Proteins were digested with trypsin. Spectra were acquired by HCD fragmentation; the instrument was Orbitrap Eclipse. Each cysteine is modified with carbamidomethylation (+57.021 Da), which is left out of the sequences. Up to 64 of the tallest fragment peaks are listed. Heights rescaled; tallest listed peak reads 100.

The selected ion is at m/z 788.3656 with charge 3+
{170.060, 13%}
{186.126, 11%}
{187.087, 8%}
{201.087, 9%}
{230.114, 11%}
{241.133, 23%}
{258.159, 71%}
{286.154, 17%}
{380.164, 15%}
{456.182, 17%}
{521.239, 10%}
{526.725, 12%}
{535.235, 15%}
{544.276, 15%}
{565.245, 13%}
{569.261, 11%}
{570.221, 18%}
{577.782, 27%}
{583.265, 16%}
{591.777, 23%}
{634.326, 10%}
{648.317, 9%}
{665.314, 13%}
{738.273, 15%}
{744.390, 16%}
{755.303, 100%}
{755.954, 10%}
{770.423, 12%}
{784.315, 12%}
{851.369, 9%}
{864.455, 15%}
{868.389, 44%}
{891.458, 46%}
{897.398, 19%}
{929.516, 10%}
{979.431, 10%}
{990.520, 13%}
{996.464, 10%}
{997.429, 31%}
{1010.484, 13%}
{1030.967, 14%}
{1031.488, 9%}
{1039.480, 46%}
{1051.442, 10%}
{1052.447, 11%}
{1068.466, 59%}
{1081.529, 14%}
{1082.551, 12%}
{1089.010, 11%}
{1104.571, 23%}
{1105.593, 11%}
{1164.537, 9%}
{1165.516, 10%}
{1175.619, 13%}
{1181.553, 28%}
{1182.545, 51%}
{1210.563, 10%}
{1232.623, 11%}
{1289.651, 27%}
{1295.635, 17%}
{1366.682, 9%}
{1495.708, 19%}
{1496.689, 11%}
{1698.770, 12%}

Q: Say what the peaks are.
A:
- 456.182: y4
- 570.221: y5 +N
- 755.303: y7 +GQ
- 868.389: y8 +I
- 997.429: y9 +E
- 1068.466: y10 +A
- 1181.553: y11 +I
- 1698.770: y15
- 1039.480: y19++
- 1089.010: y20++ +V
- 286.154: b2 +WV
- 665.314: b6
- 535.235: b9++ +PCF
- 1182.545: b10 +I
- 591.777: b10++
- 1295.635: b11 +I
- 648.317: b11++
- 1495.708: b13 +AE
- 738.273: y7-NH3
- 851.369: y8-NH3
- 1030.967: y19-NH3++
- 1051.442: b9-H2O
- 1052.447: b9-NH3
- 526.725: b9-NH3++
- 1164.537: b10-H2O
- 1165.516: b10-NH3
- 583.265: b10-NH3++
- 258.159: a2
- 201.087: int. AE
- 380.164: int. QNH

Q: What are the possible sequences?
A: WVGGQHPCFIIAEIGQNHQGD (0.99)

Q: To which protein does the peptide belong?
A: N-acetylneuraminate-9-phosphate synthase (I79_006290, G3H7F9), residues 12 to 32 (other genes whose proteins hold it: 1).

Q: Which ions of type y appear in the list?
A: y4, y5, y7, y8, y9, y10, y11, y15, y19 and y20.

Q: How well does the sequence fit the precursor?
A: m/z calculated: 788.3710. Resulting error: -6.9 ppm.